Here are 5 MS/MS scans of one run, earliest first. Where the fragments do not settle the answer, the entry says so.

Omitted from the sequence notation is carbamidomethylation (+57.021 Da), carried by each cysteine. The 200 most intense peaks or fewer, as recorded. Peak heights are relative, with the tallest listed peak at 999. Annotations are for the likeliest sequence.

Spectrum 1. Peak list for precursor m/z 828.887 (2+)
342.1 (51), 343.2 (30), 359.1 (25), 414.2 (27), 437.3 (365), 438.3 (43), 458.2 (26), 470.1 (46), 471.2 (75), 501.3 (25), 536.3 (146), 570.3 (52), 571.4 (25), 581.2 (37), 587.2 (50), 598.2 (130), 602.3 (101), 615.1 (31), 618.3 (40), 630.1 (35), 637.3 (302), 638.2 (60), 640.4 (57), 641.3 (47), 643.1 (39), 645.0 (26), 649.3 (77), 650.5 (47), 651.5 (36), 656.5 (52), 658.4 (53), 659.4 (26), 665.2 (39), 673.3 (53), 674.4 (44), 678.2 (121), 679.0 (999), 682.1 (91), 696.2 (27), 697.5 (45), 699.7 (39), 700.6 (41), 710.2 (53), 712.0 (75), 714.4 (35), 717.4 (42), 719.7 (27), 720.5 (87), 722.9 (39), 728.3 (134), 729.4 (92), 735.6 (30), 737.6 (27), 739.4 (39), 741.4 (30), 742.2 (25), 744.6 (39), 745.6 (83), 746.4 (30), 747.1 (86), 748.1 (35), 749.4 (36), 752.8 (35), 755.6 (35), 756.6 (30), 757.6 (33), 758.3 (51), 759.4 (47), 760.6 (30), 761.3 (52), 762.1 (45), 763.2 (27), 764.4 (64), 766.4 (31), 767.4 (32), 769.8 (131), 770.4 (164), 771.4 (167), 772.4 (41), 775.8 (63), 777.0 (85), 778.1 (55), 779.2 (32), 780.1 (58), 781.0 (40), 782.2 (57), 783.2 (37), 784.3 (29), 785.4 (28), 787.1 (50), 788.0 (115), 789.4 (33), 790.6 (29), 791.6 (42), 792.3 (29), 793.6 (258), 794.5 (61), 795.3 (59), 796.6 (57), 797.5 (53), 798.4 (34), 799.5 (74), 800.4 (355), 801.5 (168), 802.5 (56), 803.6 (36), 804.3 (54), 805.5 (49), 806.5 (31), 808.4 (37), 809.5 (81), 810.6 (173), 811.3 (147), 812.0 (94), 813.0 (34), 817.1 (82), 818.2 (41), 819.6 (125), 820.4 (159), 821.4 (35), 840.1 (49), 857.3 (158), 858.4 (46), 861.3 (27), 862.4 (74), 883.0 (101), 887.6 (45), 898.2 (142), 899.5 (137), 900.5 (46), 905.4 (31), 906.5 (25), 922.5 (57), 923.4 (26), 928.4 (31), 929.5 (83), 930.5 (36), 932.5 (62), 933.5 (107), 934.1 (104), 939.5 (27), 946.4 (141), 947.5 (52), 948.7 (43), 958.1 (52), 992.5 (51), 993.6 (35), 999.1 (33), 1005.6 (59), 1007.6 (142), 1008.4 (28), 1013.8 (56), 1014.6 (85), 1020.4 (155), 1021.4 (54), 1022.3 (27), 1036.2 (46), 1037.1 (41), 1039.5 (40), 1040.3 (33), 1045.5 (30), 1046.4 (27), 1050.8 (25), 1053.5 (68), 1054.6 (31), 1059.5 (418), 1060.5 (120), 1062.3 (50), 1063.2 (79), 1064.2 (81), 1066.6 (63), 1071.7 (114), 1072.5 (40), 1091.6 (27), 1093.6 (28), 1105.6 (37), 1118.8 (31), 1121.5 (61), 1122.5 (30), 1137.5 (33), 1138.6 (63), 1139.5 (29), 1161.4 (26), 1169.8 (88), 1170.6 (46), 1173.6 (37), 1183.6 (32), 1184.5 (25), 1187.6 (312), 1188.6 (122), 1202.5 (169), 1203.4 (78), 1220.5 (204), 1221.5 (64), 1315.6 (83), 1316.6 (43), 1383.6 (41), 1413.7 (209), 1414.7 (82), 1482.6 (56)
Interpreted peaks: y3 +YVR = 437.3; y4 +V = 536.3; y5 +T = 637.3; y6 +Y = 800.4; y7 +V = 899.5; y8 +C = 1059.5; y9 +Q = 1187.6; y10 +Q = 1315.6; y12 2+ +PE = 771.4; b3 +DPE = 342.1; b4 +Q = 470.1; b5 +Q = 598.2; b6 +C = 758.3; b7 +V = 857.3; b8 +Y = 1020.4; b9 +T = 1121.5; b10 +V = 1220.5; b11 +Y = 1383.6; b12 +V = 1482.6; b10-H2O = 1202.5; y3 isotope = 438.3; y5 isotope = 638.2; y6 isotope = 801.5; b7 isotope = 858.4; y7 isotope = 900.5; b8 isotope = 1021.4; y8 isotope = 1060.5; b9 isotope = 1122.5; y9 isotope = 1188.6; b10 isotope = 1221.5; y10 isotope = 1316.6
Sequence: DPEQQCVYTVYVR (0.99)
Precursor neutral mass: 1655.759 Da

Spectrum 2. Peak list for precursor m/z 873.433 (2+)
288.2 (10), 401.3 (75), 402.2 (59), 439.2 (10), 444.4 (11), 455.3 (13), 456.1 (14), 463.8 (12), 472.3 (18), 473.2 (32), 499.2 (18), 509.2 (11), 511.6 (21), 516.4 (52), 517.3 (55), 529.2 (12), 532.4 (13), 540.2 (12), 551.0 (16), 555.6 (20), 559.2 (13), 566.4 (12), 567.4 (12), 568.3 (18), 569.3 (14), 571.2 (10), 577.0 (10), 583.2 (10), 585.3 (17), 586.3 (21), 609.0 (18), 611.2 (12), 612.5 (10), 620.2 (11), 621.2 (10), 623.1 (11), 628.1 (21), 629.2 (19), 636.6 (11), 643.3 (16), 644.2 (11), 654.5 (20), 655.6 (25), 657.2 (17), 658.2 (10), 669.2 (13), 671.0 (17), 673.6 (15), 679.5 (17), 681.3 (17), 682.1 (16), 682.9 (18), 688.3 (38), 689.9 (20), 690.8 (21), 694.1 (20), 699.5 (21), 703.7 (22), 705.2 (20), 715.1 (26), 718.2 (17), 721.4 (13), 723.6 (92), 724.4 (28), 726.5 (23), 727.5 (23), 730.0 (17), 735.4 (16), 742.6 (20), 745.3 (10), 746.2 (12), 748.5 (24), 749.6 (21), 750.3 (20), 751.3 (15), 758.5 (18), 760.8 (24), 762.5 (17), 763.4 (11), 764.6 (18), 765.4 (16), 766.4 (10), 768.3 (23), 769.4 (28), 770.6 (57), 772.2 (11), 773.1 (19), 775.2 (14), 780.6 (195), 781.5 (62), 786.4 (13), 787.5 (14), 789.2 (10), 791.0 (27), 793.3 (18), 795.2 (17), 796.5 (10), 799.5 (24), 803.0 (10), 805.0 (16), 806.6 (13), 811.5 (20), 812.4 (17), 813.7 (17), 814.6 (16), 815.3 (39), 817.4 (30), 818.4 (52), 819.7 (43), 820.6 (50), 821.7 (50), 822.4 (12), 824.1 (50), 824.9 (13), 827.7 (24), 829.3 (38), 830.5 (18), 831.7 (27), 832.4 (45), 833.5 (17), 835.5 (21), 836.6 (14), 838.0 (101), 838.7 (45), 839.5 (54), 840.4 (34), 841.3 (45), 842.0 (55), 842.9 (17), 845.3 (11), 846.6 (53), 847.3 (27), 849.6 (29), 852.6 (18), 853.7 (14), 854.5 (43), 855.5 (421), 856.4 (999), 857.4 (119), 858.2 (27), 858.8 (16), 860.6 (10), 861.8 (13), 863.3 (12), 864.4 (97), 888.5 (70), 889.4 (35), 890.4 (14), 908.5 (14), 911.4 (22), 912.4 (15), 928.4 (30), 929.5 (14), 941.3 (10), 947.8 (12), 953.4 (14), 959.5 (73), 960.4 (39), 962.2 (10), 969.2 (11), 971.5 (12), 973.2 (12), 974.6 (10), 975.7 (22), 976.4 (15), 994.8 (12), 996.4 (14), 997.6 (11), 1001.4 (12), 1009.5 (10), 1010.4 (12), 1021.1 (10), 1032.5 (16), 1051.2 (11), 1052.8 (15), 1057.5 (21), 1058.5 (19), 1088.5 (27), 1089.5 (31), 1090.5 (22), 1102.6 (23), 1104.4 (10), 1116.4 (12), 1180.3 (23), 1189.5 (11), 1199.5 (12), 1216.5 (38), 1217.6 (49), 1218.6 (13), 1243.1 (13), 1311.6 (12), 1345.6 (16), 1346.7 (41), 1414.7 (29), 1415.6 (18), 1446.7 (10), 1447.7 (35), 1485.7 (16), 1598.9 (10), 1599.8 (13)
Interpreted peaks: y6 = 688.3; y7 +E = 817.4; y8 +A = 888.5; y9 +A = 959.5; y10 +E = 1088.5; y11 +Q = 1216.5; y13 2+ +TE = 723.6; y14 2+ +L = 780.6; b9 = 928.4; b10 +E = 1057.5; b13 +EDL = 1414.7; y7-H2O = 799.5; b7-H2O = 768.3; b7-NH3 = 769.4; b8-H2O = 839.5; b9-NH3 = 911.4; y8 isotope = 889.4; b9-NH3 isotope = 912.4; b9 isotope = 929.5; y9 isotope = 960.4; b13 isotope = 1415.6
Sequence: ANLTEQEAAEEDLALK as its M+1 isotope (0.98)
Precursor neutral mass: 1744.851 Da (M+1 peak)

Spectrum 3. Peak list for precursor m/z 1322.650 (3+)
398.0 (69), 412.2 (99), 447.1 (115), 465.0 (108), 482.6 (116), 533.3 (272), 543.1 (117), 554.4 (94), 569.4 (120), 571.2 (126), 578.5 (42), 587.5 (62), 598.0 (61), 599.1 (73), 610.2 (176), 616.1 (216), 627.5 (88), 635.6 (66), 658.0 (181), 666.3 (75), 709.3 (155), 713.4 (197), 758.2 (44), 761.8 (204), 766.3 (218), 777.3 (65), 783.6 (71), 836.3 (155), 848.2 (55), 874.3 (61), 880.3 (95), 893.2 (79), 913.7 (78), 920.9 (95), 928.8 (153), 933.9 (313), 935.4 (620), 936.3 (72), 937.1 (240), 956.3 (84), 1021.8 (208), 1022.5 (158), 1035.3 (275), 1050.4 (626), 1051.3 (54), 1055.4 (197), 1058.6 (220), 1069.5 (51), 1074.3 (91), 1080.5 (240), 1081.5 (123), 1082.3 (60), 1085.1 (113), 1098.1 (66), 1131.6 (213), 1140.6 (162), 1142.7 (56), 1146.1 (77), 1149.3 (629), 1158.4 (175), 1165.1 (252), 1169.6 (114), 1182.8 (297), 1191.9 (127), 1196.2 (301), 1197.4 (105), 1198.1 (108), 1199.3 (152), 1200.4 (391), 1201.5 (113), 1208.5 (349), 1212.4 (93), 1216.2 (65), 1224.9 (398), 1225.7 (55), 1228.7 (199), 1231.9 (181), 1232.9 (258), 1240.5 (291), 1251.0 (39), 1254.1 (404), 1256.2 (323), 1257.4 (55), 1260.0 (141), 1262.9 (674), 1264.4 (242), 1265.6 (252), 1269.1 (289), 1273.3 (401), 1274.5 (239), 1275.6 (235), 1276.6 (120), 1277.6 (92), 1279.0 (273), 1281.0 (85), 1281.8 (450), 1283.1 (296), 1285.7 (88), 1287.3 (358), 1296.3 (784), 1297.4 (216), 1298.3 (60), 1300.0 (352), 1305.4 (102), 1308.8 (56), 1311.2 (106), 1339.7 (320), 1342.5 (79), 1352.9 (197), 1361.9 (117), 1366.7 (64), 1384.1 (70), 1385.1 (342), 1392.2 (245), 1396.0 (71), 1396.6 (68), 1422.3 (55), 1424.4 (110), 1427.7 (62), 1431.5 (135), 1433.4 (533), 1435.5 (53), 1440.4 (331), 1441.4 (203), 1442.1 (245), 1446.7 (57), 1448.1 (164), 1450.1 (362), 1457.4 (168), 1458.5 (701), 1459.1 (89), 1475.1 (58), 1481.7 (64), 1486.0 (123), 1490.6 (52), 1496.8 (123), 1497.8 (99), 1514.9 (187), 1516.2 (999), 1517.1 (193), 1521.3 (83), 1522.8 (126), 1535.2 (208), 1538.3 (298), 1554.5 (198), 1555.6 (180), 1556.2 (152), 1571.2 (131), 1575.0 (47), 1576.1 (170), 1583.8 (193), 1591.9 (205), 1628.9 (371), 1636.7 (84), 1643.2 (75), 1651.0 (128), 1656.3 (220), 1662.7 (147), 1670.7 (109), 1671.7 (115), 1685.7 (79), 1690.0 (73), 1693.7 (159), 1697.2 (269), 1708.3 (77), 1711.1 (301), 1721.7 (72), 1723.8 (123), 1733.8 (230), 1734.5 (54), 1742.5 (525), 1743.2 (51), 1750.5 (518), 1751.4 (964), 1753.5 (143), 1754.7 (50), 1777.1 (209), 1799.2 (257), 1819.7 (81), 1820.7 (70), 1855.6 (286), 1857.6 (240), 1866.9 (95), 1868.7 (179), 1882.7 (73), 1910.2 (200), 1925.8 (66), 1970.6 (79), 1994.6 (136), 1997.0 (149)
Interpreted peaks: y4 = 465.0; y6 +ML = 709.3; y8 +PE = 935.4; y9 +D = 1050.4; y12 +ENF = 1440.4; y13 2+ +L = 777.3; y16 +GMN = 1855.6; y25 2+ = 1392.2; b7 = 783.6; b10 +AIL = 1080.5; b16 = 1636.7; b18 +TE = 1866.9; b18 2+ = 933.9; b20 2+ +EL = 1055.4; b22 2+ +GM = 1149.3; b24 2+ +NL = 1262.9; b26 2+ +EN = 1384.1; b31 2+ = 1693.7; b32 2+ +L = 1750.5; b7-NH3 = 766.3; b8-H2O = 836.3; y8 isotope = 936.3; y9 isotope = 1051.3; b10 isotope = 1081.5; y12 isotope = 1441.4
Sequence: KANLQDLAILTGGEVITEELGMNLENFDPEMLGTCK as its M+2 isotope (0.65) or KANLQDLAILTGGEVITEELGMNLEN[Deamidated]FDPEMLGTCK as its M+1 isotope (0.15)
Precursor neutral mass: 3964.928 Da (M+2 peak)

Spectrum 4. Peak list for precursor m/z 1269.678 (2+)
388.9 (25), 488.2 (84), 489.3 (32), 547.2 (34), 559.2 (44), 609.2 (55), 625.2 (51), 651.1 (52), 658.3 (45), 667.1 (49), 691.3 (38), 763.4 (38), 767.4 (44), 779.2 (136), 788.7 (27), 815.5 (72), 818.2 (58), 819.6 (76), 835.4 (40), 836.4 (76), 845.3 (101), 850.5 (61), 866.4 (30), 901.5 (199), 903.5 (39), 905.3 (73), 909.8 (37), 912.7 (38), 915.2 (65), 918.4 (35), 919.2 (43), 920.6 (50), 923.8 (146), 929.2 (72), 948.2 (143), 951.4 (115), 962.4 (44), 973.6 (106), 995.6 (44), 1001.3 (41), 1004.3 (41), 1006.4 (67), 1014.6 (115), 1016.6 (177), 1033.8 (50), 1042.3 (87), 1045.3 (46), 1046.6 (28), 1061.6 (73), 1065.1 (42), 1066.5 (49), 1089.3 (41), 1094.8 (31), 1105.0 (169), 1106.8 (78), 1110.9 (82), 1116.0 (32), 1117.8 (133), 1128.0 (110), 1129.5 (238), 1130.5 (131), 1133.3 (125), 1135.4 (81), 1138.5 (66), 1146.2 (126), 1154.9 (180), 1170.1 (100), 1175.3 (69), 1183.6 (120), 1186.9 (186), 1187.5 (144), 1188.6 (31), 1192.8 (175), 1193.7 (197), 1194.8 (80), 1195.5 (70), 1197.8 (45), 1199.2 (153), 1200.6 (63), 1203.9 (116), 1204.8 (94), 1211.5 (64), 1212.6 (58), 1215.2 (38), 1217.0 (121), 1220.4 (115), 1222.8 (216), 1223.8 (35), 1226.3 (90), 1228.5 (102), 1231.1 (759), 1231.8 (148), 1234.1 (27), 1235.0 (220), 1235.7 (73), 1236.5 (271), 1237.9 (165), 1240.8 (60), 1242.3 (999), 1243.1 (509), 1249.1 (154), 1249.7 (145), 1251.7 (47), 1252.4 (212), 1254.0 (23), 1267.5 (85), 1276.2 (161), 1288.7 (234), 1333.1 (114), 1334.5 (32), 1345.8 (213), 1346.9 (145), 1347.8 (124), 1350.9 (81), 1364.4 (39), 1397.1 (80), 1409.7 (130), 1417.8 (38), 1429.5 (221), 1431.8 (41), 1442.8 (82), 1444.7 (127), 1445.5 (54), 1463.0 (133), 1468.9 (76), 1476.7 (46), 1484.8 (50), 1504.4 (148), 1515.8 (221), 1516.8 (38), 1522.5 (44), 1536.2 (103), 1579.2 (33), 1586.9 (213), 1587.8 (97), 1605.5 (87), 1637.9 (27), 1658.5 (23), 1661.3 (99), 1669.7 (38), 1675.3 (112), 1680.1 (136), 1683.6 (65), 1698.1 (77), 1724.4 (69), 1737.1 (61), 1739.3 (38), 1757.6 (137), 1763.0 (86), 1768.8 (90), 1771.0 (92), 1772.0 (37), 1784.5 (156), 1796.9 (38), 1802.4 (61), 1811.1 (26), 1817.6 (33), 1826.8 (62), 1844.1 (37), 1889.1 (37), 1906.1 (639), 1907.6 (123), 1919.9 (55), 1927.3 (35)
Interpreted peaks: y4 = 488.2; y6 +VA = 658.3; y9 +GGE = 901.5; y10 +D = 1016.6; y11 +L = 1129.5; y13 +SE = 1345.8; y14 +V = 1444.7; y15 +A = 1515.8; y16 +A = 1586.9; y18 +LA = 1771.0; b7 = 767.4; b9 +LA = 951.4; b12 +AAV = 1192.8; y4 isotope = 489.3; y11 isotope = 1130.5; y13 isotope = 1346.9; y15 isotope = 1516.8; y16 isotope = 1587.8; y18 isotope = 1772.0
Sequence: NVEDPLVLAAAVSELDGGEVASLLR as its M+1 isotope (0.90)
Precursor neutral mass: 2537.341 Da (M+1 peak)

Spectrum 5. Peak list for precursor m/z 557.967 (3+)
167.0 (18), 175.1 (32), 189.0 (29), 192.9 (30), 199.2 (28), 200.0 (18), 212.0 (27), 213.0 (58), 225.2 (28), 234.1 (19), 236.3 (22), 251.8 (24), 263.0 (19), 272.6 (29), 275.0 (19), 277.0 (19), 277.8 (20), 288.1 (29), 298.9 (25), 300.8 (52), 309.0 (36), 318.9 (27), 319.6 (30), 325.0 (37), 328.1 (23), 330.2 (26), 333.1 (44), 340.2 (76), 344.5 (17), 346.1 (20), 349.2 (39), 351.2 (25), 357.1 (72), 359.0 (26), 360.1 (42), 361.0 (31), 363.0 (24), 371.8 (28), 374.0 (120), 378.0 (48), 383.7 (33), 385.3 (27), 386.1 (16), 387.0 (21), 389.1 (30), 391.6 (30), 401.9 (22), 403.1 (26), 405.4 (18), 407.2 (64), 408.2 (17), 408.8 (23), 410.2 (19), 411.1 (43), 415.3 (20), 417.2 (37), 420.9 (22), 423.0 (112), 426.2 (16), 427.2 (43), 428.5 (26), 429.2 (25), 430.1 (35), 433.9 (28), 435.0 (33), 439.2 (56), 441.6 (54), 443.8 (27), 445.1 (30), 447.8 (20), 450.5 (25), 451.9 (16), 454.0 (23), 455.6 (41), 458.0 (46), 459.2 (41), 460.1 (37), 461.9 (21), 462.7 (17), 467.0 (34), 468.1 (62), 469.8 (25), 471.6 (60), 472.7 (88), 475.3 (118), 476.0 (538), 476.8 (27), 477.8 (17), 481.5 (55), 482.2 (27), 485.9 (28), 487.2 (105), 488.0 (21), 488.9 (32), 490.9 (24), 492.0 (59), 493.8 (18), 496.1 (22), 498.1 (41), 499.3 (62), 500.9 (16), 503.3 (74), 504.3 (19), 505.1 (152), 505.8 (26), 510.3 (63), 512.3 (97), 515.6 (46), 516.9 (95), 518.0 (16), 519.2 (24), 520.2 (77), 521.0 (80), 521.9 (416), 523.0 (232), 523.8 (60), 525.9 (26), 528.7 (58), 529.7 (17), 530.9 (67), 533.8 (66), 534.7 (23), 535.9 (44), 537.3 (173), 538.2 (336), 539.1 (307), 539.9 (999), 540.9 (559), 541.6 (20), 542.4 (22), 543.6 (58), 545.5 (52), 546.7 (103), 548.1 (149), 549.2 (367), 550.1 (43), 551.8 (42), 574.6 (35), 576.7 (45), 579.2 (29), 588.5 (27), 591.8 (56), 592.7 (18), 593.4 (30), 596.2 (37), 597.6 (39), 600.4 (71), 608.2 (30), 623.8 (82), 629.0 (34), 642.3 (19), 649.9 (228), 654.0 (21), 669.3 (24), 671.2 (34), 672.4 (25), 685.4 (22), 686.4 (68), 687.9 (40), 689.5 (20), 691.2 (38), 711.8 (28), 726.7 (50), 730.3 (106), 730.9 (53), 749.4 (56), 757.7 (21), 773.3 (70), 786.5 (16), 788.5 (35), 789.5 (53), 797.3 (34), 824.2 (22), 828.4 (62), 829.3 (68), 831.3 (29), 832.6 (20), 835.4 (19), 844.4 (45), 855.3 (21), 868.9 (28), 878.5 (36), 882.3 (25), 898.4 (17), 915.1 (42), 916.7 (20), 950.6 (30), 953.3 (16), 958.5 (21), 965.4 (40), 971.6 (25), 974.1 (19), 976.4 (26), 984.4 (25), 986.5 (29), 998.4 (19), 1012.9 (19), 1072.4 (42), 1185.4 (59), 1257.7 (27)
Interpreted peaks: nothing assigned
Sequence: unidentified
Precursor neutral mass: 1670.879 Da

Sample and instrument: Only two runs are present: one labelled as a control and one labelled 'PDSSalt', probably a salt treatment or a different sample type. The peptides result from digestion with trypsin. The spectra were recorded with CID fragmentation. MS2 resolution: low (0.5 m/z tolerance).